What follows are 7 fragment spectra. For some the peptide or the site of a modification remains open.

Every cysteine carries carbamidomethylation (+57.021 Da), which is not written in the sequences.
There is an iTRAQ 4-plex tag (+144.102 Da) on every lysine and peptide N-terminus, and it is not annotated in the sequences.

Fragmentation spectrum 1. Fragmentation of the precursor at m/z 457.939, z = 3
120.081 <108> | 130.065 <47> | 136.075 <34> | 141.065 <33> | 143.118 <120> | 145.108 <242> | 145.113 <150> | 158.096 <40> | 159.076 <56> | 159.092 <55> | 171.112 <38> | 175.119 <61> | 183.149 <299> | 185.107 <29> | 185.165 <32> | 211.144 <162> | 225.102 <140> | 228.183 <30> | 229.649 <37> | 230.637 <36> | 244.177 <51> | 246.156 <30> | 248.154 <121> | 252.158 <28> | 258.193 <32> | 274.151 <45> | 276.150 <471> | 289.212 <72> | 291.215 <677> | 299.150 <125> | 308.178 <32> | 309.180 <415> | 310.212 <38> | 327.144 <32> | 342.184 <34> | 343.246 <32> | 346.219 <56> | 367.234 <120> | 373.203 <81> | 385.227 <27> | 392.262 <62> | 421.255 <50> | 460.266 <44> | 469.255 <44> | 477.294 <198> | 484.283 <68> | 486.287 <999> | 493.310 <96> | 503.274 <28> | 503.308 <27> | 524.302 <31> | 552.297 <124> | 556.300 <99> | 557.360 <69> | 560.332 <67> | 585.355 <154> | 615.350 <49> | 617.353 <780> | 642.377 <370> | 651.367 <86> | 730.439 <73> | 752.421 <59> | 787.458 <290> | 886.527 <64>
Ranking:
  MPLVGLGT[Dehydrated]WK (low, 45%)
  MPIVGLGT[Dehydrated]WK (low, 45%)
Precursor neutral mass: 1370.795 Da
Ions assigned, taking the likeliest candidate:
120.081 <108> [unassigned] | 130.065 <47> [unassigned] | 136.075 <34> [unassigned] | 141.065 <33> [internal GT[Dehydrated]] | 143.118 <120> [internal GL-28] | 145.108 <242> [tag ion] | 145.113 <150> [unassigned] | 158.096 <40> [unassigned] | 159.076 <56> [unassigned] | 159.092 <55> [immonium W] | 171.112 <38> [internal GL] | 175.119 <61> [unassigned] | 183.149 <299> [internal PL-28] | 185.107 <29> [unassigned] | 185.165 <32> [unassigned] | 211.144 <162> [internal PL] | 225.102 <140> [unassigned] | 228.183 <30> [unassigned] | 229.649 <37> [unassigned] | 230.637 <36> [y2-17^2] | 244.177 <51> [unassigned] | 246.156 <30> [unassigned] | 248.154 <121> [a1] | 252.158 <28> [unassigned] | 258.193 <32> [unassigned] | 274.151 <45> [unassigned] | 276.150 <471> [b1] | 289.212 <72> [unassigned] | 291.215 <677> [y1] | 299.150 <125> [unassigned] | 308.178 <32> [unassigned] | 309.180 <415> [y4^2] | 310.212 <38> [internal PLV] | 327.144 <32> [internal GT[Dehydrated]W] | 342.184 <34> [unassigned] | 343.246 <32> [unassigned] | 346.219 <56> [unassigned] | 367.234 <120> [internal PLVG] | 373.203 <81> [b2] | 385.227 <27> [y6-18^2] | 392.262 <62> [unassigned] | 421.255 <50> [unassigned] | 460.266 <44> [y2-17] | 469.255 <44> [unassigned] | 477.294 <198> [y2] | 484.283 <68> [unassigned] | 486.287 <999> [b3] | 493.310 <96> [unassigned] | 503.274 <28> [unassigned] | 503.308 <27> [unassigned] | 524.302 <31> [unassigned] | 552.297 <124> [unassigned] | 556.300 <99> [unassigned] | 557.360 <69> [a4] | 560.332 <67> [y3] | 585.355 <154> [b4] | 615.350 <49> [unassigned] | 617.353 <780> [y4] | 642.377 <370> [b5] | 651.367 <86> [unassigned] | 730.439 <73> [y5] | 752.421 <59> [unassigned] | 787.458 <290> [y6] | 886.527 <64> [y7]

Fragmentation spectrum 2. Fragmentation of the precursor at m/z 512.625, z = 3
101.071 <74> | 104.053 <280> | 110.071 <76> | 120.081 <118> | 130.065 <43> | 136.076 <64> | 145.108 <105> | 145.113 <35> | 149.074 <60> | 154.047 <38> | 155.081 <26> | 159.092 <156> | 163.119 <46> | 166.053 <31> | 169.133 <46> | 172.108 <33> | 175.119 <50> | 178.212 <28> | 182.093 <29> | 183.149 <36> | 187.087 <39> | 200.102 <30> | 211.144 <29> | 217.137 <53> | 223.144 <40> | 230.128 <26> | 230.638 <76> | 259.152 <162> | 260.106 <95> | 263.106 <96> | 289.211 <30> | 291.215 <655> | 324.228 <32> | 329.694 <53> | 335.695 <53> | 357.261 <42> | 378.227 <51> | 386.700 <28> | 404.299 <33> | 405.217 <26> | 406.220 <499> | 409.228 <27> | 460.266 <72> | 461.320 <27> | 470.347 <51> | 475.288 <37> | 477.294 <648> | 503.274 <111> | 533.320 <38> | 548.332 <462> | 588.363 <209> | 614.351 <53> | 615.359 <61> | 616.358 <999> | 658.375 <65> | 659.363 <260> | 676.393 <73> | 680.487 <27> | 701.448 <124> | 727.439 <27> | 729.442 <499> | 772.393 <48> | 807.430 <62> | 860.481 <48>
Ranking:
  NFPLLMQAWK (high, 99%)
Protein match: Aldehyde dehydrogenase, mitochondrial (Aldh2, P47738); Location: 188-197; Precursor neutral mass: 1534.853 Da; Peptide ends: one end was not made by the enzyme
Ions assigned:
101.071 <74> [immonium Q] | 104.053 <280> [immonium M] | 110.071 <76> [unassigned] | 120.081 <118> [immonium F] | 130.065 <43> [unassigned] | 136.076 <64> [unassigned] | 145.108 <105> [tag ion] | 145.113 <35> [unassigned] | 149.074 <60> [unassigned] | 154.047 <38> [unassigned] | 155.081 <26> [unassigned] | 159.092 <156> [immonium W] | 163.119 <46> [unassigned] | 166.053 <31> [unassigned] | 169.133 <46> [unassigned] | 172.108 <33> [internal QA-28] | 175.119 <50> [unassigned] | 178.212 <28> [unassigned] | 182.093 <29> [unassigned] | 183.149 <36> [internal PL-28] | 187.087 <39> [unassigned] | 200.102 <30> [internal QA] | 211.144 <29> [internal PL] | 217.137 <53> [unassigned] | 223.144 <40> [unassigned] | 230.128 <26> [unassigned] | 230.638 <76> [y2-17^2] | 259.152 <162> [b1] | 260.106 <95> [internal MQ] | 263.106 <96> [unassigned] | 289.211 <30> [unassigned] | 291.215 <655> [y1] | 324.228 <32> [internal PLL] | 329.694 <53> [unassigned] | 335.695 <53> [unassigned] | 357.261 <42> [unassigned] | 378.227 <51> [a2] | 386.700 <28> [unassigned] | 404.299 <33> [unassigned] | 405.217 <26> [unassigned] | 406.220 <499> [b2] | 409.228 <27> [unassigned] | 460.266 <72> [y2-17] | 461.320 <27> [unassigned] | 470.347 <51> [unassigned] | 475.288 <37> [unassigned] | 477.294 <648> [y2] | 503.274 <111> [b3] | 533.320 <38> [unassigned] | 548.332 <462> [y3] | 588.363 <209> [a4] | 614.351 <53> [unassigned] | 615.359 <61> [unassigned] | 616.358 <999> [b4] | 658.375 <65> [y4-18] | 659.363 <260> [y4-17] | 676.393 <73> [y4] | 680.487 <27> [unassigned] | 701.448 <124> [a5] | 727.439 <27> [unassigned] | 729.442 <499> [b5] | 772.393 <48> [unassigned] | 807.430 <62> [y5] | 860.481 <48> [b6]

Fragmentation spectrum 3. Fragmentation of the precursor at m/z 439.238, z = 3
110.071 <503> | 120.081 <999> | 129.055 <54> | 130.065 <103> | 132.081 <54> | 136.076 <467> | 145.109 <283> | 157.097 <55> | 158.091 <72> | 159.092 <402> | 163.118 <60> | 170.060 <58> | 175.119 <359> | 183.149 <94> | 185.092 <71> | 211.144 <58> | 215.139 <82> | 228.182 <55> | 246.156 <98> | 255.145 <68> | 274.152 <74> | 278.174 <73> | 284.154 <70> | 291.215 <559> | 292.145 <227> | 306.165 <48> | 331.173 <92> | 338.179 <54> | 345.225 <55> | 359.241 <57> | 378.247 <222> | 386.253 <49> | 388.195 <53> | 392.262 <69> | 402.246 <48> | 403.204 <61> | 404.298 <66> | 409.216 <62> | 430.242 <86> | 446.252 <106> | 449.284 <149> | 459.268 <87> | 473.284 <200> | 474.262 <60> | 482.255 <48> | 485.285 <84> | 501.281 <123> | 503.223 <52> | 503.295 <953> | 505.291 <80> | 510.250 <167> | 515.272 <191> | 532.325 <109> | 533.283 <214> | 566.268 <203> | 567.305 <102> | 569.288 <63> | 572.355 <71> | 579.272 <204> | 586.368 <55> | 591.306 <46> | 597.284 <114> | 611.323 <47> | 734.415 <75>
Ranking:
  TINLYYNNR via the M+1 peak (fairly high, 85%)
  other (very low, 15%)
Protein match: E3 ubiquitin-protein ligase UBR4 (Ubr4, A2AN08); Location: 3586-3594; Precursor neutral mass: 1314.692 Da (M+1 peak)
Ions assigned:
110.071 <503> [unassigned] | 120.081 <999> [unassigned] | 129.055 <54> [unassigned] | 130.065 <103> [unassigned] | 132.081 <54> [unassigned] | 136.076 <467> [immonium Y] | 145.109 <283> [tag ion] | 157.097 <55> [unassigned] | 158.091 <72> [y1-17] | 159.092 <402> [unassigned] | 163.118 <60> [unassigned] | 170.060 <58> [unassigned] | 175.119 <359> [y1] | 183.149 <94> [unassigned] | 185.092 <71> [unassigned] | 211.144 <58> [unassigned] | 215.139 <82> [unassigned] | 228.182 <55> [unassigned] | 246.156 <98> [b1] | 255.145 <68> [unassigned] | 274.152 <74> [unassigned] | 278.174 <73> [unassigned] | 284.154 <70> [unassigned] | 291.215 <559> [unassigned] | 292.145 <227> [unassigned] | 306.165 <48> [unassigned] | 331.173 <92> [unassigned] | 338.179 <54> [unassigned] | 345.225 <55> [unassigned] | 359.241 <57> [b2] | 378.247 <222> [unassigned] | 386.253 <49> [unassigned] | 388.195 <53> [unassigned] | 392.262 <69> [unassigned] | 402.246 <48> [unassigned] | 403.204 <61> [y3] | 404.298 <66> [unassigned] | 409.216 <62> [unassigned] | 430.242 <86> [unassigned] | 446.252 <106> [unassigned] | 449.284 <149> [unassigned] | 459.268 <87> [unassigned] | 473.284 <200> [b3] | 474.262 <60> [unassigned] | 482.255 <48> [unassigned] | 485.285 <84> [unassigned] | 501.281 <123> [unassigned] | 503.223 <52> [unassigned] | 503.295 <953> [unassigned] | 505.291 <80> [unassigned] | 510.250 <167> [unassigned] | 515.272 <191> [unassigned] | 532.325 <109> [unassigned] | 533.283 <214> [unassigned] | 566.268 <203> [y4] | 567.305 <102> [unassigned] | 569.288 <63> [unassigned] | 572.355 <71> [unassigned] | 579.272 <204> [unassigned] | 586.368 <55> [b4] | 591.306 <46> [unassigned] | 597.284 <114> [unassigned] | 611.323 <47> [unassigned] | 734.415 <75> [unassigned]

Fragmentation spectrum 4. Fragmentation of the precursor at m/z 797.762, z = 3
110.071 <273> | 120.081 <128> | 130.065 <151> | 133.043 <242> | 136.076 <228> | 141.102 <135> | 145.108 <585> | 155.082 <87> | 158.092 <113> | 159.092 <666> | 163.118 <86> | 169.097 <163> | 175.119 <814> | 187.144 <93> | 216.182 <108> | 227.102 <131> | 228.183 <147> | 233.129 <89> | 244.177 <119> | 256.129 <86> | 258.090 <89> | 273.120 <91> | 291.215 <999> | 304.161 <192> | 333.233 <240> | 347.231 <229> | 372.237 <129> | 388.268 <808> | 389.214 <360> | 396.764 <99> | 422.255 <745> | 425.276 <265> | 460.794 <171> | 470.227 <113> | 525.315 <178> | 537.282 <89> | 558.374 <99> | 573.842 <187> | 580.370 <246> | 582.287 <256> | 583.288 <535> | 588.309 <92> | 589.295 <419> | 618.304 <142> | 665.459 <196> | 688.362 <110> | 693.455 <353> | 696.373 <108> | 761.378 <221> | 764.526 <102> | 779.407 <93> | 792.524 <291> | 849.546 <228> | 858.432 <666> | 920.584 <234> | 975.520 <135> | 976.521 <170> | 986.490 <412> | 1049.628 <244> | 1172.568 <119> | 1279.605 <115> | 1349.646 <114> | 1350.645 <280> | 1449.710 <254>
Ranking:
  KYLVGAEPAWGAPGTVDVDR via the M+2 peak (high, 99%)
Protein match: Mitochondrial-processing peptidase subunit alpha (Pmpca, Q9DC61); Location: 268-287; Precursor neutral mass: 2390.264 Da (M+2 peak)
Ions assigned:
110.071 <273> [unassigned] | 120.081 <128> [unassigned] | 130.065 <151> [unassigned] | 133.043 <242> [unassigned] | 136.076 <228> [immonium Y] | 141.102 <135> [internal PA-28] | 145.108 <585> [tag ion] | 155.082 <87> [internal PG] | 158.092 <113> [y1-17] | 159.092 <666> [immonium W] | 163.118 <86> [unassigned] | 169.097 <163> [internal PA] | 175.119 <814> [y1] | 187.144 <93> [unassigned] | 216.182 <108> [unassigned] | 227.102 <131> [internal EP] | 228.183 <147> [unassigned] | 233.129 <89> [unassigned] | 244.177 <119> [unassigned] | 256.129 <86> [internal PGT] | 258.090 <89> [unassigned] | 273.120 <91> [y2-17] | 291.215 <999> [unassigned] | 304.161 <192> [unassigned] | 333.233 <240> [unassigned] | 347.231 <229> [b3^2] | 372.237 <129> [unassigned] | 388.268 <808> [unassigned] | 389.214 <360> [y3] | 396.764 <99> [b4^2] | 422.255 <745> [unassigned] | 425.276 <265> [b5^2] | 460.794 <171> [b6^2] | 470.227 <113> [internal PGTVD] | 525.315 <178> [b7^2] | 537.282 <89> [unassigned] | 558.374 <99> [unassigned] | 573.842 <187> [b8^2] | 580.370 <246> [b2] | 582.287 <256> [unassigned] | 583.288 <535> [unassigned] | 588.309 <92> [unassigned] | 589.295 <419> [unassigned] | 618.304 <142> [unassigned] | 665.459 <196> [a3] | 688.362 <110> [unassigned] | 693.455 <353> [b3] | 696.373 <108> [unassigned] | 761.378 <221> [y7] | 764.526 <102> [a4] | 779.407 <93> [unassigned] | 792.524 <291> [b4] | 849.546 <228> [b5] | 858.432 <666> [y8] | 920.584 <234> [b6] | 975.520 <135> [unassigned] | 976.521 <170> [unassigned] | 986.490 <412> [y10] | 1049.628 <244> [b7] | 1172.568 <119> [y11] | 1279.605 <115> [unassigned] | 1349.646 <114> [unassigned] | 1350.645 <280> [unassigned] | 1449.710 <254> [unassigned]

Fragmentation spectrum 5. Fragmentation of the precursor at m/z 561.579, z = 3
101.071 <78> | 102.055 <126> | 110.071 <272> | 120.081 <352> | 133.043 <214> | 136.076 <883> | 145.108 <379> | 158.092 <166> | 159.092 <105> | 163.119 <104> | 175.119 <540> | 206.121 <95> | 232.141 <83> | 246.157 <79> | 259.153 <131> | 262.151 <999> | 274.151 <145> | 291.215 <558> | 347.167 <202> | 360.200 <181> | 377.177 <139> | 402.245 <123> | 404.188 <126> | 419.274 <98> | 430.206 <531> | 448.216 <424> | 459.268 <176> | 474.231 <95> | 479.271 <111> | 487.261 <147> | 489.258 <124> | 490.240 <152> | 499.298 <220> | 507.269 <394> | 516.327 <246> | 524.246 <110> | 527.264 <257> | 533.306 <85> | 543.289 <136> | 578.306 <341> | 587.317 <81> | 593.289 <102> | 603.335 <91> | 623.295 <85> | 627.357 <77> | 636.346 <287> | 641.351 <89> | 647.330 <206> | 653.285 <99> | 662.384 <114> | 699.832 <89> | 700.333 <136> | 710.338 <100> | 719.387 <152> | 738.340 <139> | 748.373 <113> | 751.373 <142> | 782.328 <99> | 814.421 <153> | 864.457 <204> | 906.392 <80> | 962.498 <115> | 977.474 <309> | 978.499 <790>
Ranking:
  GASFACYEEFN[Deamidated]SR (high, 99%)
Protein match: Disintegrin and metalloproteinase domain-containing protein 5 (Adam5, Q3TTE0); Location: 509-521; Precursor neutral mass: 1681.715 Da
Ions assigned:
101.071 <78> [unassigned] | 102.055 <126> [immonium E] | 110.071 <272> [unassigned] | 120.081 <352> [immonium F] | 133.043 <214> [immonium C(cam)] | 136.076 <883> [immonium Y] | 145.108 <379> [tag ion] | 158.092 <166> [y1-17] | 159.092 <105> [unassigned] | 163.119 <104> [unassigned] | 175.119 <540> [y1] | 206.121 <95> [unassigned] | 232.141 <83> [unassigned] | 246.157 <79> [unassigned] | 259.153 <131> [unassigned] | 262.151 <999> [y2] | 274.151 <145> [unassigned] | 291.215 <558> [unassigned] | 347.167 <202> [unassigned] | 360.200 <181> [b3] | 377.177 <139> [y3] | 402.245 <123> [unassigned] | 404.188 <126> [unassigned] | 419.274 <98> [unassigned] | 430.206 <531> [unassigned] | 448.216 <424> [unassigned] | 459.268 <176> [unassigned] | 474.231 <95> [unassigned] | 479.271 <111> [a4] | 487.261 <147> [unassigned] | 489.258 <124> [b4-18] | 490.240 <152> [unassigned] | 499.298 <220> [unassigned] | 507.269 <394> [b4] | 516.327 <246> [unassigned] | 524.246 <110> [y4] | 527.264 <257> [unassigned] | 533.306 <85> [unassigned] | 543.289 <136> [unassigned] | 578.306 <341> [b5] | 587.317 <81> [unassigned] | 593.289 <102> [unassigned] | 603.335 <91> [unassigned] | 623.295 <85> [unassigned] | 627.357 <77> [unassigned] | 636.346 <287> [unassigned] | 641.351 <89> [unassigned] | 647.330 <206> [unassigned] | 653.285 <99> [y5] | 662.384 <114> [unassigned] | 699.832 <89> [unassigned] | 700.333 <136> [unassigned] | 710.338 <100> [a6] | 719.387 <152> [unassigned] | 738.340 <139> [b6] | 748.373 <113> [unassigned] | 751.373 <142> [unassigned] | 782.328 <99> [y6] | 814.421 <153> [unassigned] | 864.457 <204> [unassigned] | 906.392 <80> [unassigned] | 962.498 <115> [unassigned] | 977.474 <309> [unassigned] | 978.499 <790> [unassigned]

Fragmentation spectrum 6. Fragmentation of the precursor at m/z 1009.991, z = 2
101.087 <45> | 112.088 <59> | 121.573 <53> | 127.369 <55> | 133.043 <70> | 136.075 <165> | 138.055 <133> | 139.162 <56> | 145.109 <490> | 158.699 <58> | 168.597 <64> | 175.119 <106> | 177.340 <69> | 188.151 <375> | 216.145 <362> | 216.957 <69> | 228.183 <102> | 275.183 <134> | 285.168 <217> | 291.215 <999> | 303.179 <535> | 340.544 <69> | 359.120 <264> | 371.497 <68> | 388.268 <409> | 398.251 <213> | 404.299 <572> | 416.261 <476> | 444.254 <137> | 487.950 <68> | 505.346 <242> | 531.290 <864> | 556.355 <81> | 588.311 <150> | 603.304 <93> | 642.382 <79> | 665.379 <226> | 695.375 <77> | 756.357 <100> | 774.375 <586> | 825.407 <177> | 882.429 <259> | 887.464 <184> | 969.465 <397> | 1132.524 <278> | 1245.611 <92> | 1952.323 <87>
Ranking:
  ASLN[Deamidated]GADIYSGCCTLK (high, 99%)
Protein match: Heterogeneous nuclear ribonucleoprotein L (Hnrnpl, Q8R081); Location: 246-261; Precursor neutral mass: 2017.967 Da
Ions assigned:
101.087 <45> [unassigned] | 112.088 <59> [unassigned] | 121.573 <53> [unassigned] | 127.369 <55> [unassigned] | 133.043 <70> [immonium C(cam)] | 136.075 <165> [immonium Y] | 138.055 <133> [unassigned] | 139.162 <56> [unassigned] | 145.109 <490> [tag ion] | 158.699 <58> [unassigned] | 168.597 <64> [unassigned] | 175.119 <106> [unassigned] | 177.340 <69> [unassigned] | 188.151 <375> [a1] | 216.145 <362> [b1] | 216.957 <69> [unassigned] | 228.183 <102> [unassigned] | 275.183 <134> [a2] | 285.168 <217> [b2-18] | 291.215 <999> [y1] | 303.179 <535> [b2] | 340.544 <69> [unassigned] | 359.120 <264> [internal N[Deamidated]GAD] | 371.497 <68> [unassigned] | 388.268 <409> [a3] | 398.251 <213> [b3-18] | 404.299 <572> [y2] | 416.261 <476> [b3] | 444.254 <137> [unassigned] | 487.950 <68> [unassigned] | 505.346 <242> [y3] | 531.290 <864> [b4] | 556.355 <81> [unassigned] | 588.311 <150> [b5] | 603.304 <93> [unassigned] | 642.382 <79> [unassigned] | 665.379 <226> [y4] | 695.375 <77> [unassigned] | 756.357 <100> [b7-18] | 774.375 <586> [b7] | 825.407 <177> [y5] | 882.429 <259> [y6] | 887.464 <184> [b8] | 969.465 <397> [y7] | 1132.524 <278> [y8] | 1245.611 <92> [y9] | 1952.323 <87> [unassigned]

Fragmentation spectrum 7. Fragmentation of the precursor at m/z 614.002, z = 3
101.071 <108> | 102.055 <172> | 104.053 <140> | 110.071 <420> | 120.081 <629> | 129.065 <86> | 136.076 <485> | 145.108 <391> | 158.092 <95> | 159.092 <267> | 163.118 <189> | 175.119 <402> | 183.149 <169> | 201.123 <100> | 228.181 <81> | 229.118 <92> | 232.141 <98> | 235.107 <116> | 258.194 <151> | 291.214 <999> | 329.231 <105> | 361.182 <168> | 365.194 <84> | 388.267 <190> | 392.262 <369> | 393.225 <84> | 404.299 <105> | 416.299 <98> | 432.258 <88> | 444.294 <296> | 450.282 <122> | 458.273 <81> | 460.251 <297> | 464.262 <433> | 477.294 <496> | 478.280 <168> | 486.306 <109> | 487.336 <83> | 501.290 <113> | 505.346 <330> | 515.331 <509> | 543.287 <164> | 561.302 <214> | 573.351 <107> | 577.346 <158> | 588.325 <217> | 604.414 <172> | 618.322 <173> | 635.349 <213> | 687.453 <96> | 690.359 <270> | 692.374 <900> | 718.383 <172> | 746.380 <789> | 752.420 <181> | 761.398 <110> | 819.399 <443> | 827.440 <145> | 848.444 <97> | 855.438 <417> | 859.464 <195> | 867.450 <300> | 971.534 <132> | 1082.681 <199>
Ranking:
  SEVTGQLIDFQWK via the M+1 peak (high, 99%)
Protein match: COMM domain-containing protein 6 (Commd6, Q3V4B5); Location: 15-27; Precursor neutral mass: 1838.984 Da (M+1 peak)
Ions assigned:
101.071 <108> [immonium Q] | 102.055 <172> [immonium E] | 104.053 <140> [unassigned] | 110.071 <420> [unassigned] | 120.081 <629> [immonium F] | 129.065 <86> [unassigned] | 136.076 <485> [unassigned] | 145.108 <391> [tag ion] | 158.092 <95> [unassigned] | 159.092 <267> [immonium W] | 163.118 <189> [unassigned] | 175.119 <402> [unassigned] | 183.149 <169> [unassigned] | 201.123 <100> [unassigned] | 228.181 <81> [unassigned] | 229.118 <92> [unassigned] | 232.141 <98> [b1] | 235.107 <116> [unassigned] | 258.194 <151> [unassigned] | 291.214 <999> [y1] | 329.231 <105> [unassigned] | 361.182 <168> [b2] | 365.194 <84> [unassigned] | 388.267 <190> [unassigned] | 392.262 <369> [unassigned] | 393.225 <84> [unassigned] | 404.299 <105> [unassigned] | 416.299 <98> [unassigned] | 432.258 <88> [a3] | 444.294 <296> [unassigned] | 450.282 <122> [unassigned] | 458.273 <81> [unassigned] | 460.251 <297> [b3] | 464.262 <433> [unassigned] | 477.294 <496> [y2] | 478.280 <168> [unassigned] | 486.306 <109> [unassigned] | 487.336 <83> [unassigned] | 501.290 <113> [unassigned] | 505.346 <330> [unassigned] | 515.331 <509> [unassigned] | 543.287 <164> [b4-18] | 561.302 <214> [b4] | 573.351 <107> [unassigned] | 577.346 <158> [unassigned] | 588.325 <217> [y3-17] | 604.414 <172> [unassigned] | 618.322 <173> [b5] | 635.349 <213> [unassigned] | 687.453 <96> [unassigned] | 690.359 <270> [unassigned] | 692.374 <900> [unassigned] | 718.383 <172> [a6] | 746.380 <789> [b6] | 752.420 <181> [y4] | 761.398 <110> [unassigned] | 819.399 <443> [unassigned] | 827.440 <145> [unassigned] | 848.444 <97> [unassigned] | 855.438 <417> [unassigned] | 859.464 <195> [b7] | 867.450 <300> [y5] | 971.534 <132> [unassigned] | 1082.681 <199> [unassigned]

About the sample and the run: Organism(s): Mus musculus. Enzyme used for proteolysis: trypsin. The instrument used was Q Exactive.